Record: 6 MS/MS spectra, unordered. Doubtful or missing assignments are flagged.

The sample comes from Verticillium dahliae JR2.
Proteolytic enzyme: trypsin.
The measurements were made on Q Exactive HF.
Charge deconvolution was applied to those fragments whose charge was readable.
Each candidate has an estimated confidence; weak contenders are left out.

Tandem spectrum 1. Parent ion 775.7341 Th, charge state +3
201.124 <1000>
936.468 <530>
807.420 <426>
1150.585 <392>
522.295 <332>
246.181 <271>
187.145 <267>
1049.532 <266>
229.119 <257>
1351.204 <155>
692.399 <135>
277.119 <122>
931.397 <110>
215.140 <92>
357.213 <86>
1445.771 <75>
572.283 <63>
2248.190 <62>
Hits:
1. DLGGGTFDVSLLTIEDGIFEVK: fairly high
Peak assignments:
187.145  internal LT-CO
201.124  a2
215.140  internal LT
229.119  b2
246.181  y2
277.119  internal FE
357.213  y3-H2O
522.295  y4
692.399  y6
807.420  y7
931.397  b10-H2O
936.468  y8
1049.532  y9
1150.585  y10
1445.771  y13-H2O

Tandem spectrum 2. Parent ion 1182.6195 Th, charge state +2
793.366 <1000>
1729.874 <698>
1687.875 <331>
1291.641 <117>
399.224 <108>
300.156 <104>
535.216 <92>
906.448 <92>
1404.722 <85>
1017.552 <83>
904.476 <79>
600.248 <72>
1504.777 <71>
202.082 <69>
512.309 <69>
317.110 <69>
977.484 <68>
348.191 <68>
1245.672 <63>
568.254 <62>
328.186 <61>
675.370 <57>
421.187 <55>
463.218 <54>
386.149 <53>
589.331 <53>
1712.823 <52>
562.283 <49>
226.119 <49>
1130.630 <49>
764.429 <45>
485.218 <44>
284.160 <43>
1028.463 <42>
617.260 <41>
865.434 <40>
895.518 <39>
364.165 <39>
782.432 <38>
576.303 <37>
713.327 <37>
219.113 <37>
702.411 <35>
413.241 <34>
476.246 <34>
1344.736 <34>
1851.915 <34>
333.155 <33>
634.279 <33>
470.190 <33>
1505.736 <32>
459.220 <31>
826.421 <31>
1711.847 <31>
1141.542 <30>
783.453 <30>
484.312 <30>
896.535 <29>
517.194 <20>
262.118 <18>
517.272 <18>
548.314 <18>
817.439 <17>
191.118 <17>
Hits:
1. VLDALYPSVLGGTVAIPGAFGC(cam)GK picked at isotope +2: fairly high
Peak assignments:
191.118  internal AF-CO
219.113  internal AF
226.119  internal PGA
284.160  internal PSV
300.156  internal LDA
328.186  b3
333.155  internal GAFG
348.191  internal ALY
364.165  y3
399.224  b4
413.241  internal LDAL
421.187  y4
463.218  internal DALY
484.312  a5
512.309  b5
568.254  y5
675.370  b6
793.366  y8
906.448  y9
977.484  y10
1291.641  y14
1404.722  y15
1687.875  y18

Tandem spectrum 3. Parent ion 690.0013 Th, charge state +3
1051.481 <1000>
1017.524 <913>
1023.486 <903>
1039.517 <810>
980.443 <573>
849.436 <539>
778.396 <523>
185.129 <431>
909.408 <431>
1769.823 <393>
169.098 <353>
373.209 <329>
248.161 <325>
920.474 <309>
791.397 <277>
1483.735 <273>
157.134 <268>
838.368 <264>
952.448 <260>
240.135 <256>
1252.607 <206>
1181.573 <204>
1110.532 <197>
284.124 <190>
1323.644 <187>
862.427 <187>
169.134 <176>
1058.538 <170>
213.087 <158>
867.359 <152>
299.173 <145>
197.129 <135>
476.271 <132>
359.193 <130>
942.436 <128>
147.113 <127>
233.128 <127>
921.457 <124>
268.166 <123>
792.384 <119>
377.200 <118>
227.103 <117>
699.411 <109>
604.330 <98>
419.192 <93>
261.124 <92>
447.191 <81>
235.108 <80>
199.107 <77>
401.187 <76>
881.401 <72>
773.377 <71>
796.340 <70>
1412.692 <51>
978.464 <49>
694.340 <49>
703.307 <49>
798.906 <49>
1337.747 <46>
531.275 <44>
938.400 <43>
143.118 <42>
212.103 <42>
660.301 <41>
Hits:
1. IANPDAYAAAAPAASSGAVETK + a sodium ion in place of a proton (+21.982 Da) (site open): fairly high
Peak assignments:
147.113  y1
157.134  a2
169.098  internal AP
185.129  b2
212.103  internal NP
235.108  internal AY
240.135  internal AAP
248.161  y2
299.173  b3
359.193  y3-H2O
377.200  y3
476.271  y4
604.330  y6
778.396  y8
838.368  b8
849.436  y9
909.408  b9
920.474  y10
942.436  y20 2+
952.448  a10
980.443  b10
1017.524  y11
1023.486  a11
1051.481  b11
1769.823  y19

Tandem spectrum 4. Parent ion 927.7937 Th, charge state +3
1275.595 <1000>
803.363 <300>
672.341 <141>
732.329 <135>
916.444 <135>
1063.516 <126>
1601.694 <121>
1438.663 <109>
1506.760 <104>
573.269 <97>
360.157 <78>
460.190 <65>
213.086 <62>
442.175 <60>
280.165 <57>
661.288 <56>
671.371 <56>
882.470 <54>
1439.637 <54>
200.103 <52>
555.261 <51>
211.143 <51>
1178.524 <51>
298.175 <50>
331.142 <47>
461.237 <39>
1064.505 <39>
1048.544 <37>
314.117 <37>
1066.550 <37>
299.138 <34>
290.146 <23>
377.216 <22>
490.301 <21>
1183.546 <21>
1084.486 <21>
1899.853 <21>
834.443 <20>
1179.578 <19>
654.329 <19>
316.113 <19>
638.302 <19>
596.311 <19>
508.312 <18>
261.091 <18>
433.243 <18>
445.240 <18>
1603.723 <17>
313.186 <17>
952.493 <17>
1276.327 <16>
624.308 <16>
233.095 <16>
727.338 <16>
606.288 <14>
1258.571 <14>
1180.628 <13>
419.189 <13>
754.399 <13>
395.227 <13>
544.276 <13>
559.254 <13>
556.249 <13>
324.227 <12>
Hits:
1. EMAQIVPLPSIYYPDFIAANQEDR picked at isotope +1: high
Peak assignments:
200.103  internal AQ
211.143  internal PL
213.086  internal PD
233.095  a2
261.091  b2
280.165  internal LPS-H2O
290.146  y2
298.175  internal LPS
313.186  internal AQI
314.117  b3-H2O
331.142  y5 2+
360.157  internal PDF
395.227  internal PLPS
419.189  y3
442.175  b4-H2O
460.190  b4
461.237  internal PSIY
508.312  internal PLPSI
544.276  internal PDFIA
555.261  b5-H2O
556.249  b5-NH3
573.269  b5
638.302  y11 2+
654.329  b6-H2O
661.288  y5
671.371  internal PLPSIY
672.341  b6
732.329  y6
803.363  y7
882.470  b8
916.444  y8
1048.544  b10-H2O
1063.516  y9
1066.550  b10
1178.524  y10
1258.571  y11-NH3
1275.595  y11
1438.663  y12
1601.694  y13

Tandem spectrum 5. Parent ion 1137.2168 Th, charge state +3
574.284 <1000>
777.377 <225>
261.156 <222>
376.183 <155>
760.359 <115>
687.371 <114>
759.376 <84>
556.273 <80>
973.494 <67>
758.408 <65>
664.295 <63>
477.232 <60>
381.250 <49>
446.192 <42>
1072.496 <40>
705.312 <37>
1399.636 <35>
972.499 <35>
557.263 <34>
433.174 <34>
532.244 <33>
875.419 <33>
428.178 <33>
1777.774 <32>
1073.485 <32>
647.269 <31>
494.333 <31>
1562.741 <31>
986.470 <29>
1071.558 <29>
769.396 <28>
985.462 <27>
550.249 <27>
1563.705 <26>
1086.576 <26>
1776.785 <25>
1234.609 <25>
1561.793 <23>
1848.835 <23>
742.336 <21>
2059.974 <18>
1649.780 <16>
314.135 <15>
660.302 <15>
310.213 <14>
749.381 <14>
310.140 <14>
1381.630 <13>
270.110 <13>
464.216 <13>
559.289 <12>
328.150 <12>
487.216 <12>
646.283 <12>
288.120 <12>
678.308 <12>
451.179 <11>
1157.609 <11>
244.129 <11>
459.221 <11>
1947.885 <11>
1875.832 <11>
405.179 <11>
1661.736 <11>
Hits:
1. EASYVNIPVIALC(cam)DTDSPTEYVDVAIPTN(deam)NK: fairly high
Peak assignments:
244.129  y2-NH3
261.156  y2
270.110  b3-H2O
288.120  b3
310.140  internal PTE-H2O
310.213  internal IPV
314.135  internal PTN(deam)
328.150  internal PTE
376.183  y3
381.250  internal PVIA
428.178  internal PTN(deam)N
433.174  b4-H2O
451.179  b4
459.221  y4-H2O
464.216  internal SYVN
477.232  y4
494.333  internal PVIAL
532.244  b5-H2O
550.249  b5
556.273  y5-H2O
557.263  y5-NH3
574.284  y5
646.283  b6-H2O
647.269  b6-NH3
664.295  b6
687.371  y6
705.312  internal PTEYVD
749.381  a7
758.408  y7
759.376  b7-H2O
760.359  b7-NH3
777.377  b7
972.499  y9
973.494  b9
1071.558  y10
1086.576  b10
1157.609  b11
1234.609  y11
1561.793  y14
1848.835  b17

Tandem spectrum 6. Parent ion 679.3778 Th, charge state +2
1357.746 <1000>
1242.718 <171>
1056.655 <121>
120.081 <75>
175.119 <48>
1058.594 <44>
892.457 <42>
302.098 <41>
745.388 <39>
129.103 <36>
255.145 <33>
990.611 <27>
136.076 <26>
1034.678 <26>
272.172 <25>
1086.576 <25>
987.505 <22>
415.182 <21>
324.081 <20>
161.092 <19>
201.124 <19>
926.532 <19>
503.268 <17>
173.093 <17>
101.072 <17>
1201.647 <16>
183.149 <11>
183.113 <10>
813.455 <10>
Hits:
1. DADIIVIPAGVPR plus a sodium ion in place of a proton (+21.982 Da), site not determined: low
Peak assignments:
175.119  y1
255.145  y2-NH3
272.172  y2
324.081  b3
987.505  b10
1034.678  y10
1086.576  b11
1242.718  y12
1357.746  parent